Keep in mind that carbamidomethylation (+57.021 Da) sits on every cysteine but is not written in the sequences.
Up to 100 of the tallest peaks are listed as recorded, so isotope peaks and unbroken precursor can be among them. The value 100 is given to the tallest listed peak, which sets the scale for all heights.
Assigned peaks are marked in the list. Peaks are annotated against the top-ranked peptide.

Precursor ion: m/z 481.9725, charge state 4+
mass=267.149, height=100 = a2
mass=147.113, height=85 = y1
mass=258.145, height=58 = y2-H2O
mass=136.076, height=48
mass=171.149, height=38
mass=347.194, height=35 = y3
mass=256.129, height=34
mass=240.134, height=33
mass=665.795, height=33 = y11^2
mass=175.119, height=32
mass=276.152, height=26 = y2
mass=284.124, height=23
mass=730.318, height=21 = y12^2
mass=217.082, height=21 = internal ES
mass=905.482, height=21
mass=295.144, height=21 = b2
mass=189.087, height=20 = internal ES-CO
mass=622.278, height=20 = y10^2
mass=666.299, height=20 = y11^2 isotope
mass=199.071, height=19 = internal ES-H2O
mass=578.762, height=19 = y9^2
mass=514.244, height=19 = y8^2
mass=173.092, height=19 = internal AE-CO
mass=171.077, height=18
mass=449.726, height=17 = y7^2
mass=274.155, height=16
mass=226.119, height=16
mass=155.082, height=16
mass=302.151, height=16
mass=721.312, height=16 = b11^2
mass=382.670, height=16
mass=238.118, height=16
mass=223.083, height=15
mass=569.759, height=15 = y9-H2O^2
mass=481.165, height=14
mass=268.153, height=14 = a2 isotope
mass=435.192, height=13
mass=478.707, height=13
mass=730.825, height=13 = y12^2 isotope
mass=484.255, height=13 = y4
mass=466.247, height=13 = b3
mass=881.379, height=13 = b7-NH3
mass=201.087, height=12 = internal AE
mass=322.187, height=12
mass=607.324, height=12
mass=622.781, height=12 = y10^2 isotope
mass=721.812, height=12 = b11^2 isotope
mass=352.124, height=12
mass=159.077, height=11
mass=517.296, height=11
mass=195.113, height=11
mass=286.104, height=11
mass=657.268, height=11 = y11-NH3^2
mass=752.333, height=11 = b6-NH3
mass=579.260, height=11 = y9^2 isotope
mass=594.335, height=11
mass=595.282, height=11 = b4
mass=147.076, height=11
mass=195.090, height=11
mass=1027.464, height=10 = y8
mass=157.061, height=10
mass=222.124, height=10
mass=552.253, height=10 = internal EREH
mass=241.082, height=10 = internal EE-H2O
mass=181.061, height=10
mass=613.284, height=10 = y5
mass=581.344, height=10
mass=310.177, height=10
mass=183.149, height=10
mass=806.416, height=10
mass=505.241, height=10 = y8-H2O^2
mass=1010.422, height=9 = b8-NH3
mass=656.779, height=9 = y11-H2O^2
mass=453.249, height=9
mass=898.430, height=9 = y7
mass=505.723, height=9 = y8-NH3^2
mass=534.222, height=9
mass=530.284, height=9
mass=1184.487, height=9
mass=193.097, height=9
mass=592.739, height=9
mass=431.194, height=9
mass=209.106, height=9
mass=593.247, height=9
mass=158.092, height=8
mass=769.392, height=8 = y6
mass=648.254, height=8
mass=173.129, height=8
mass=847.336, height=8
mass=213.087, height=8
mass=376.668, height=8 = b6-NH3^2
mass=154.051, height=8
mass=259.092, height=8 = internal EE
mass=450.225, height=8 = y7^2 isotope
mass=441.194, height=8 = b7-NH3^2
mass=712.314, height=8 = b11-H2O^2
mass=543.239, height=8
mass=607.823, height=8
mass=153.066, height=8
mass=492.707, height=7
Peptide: FFK[Carbamyl]ESSEEEREHAEK [fair, 75%]; alternatively [Carbamyl]-FFKESSEEEREHAEK [speculative, 15%]

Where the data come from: Protease: trypsin. Fragmentation: HCD.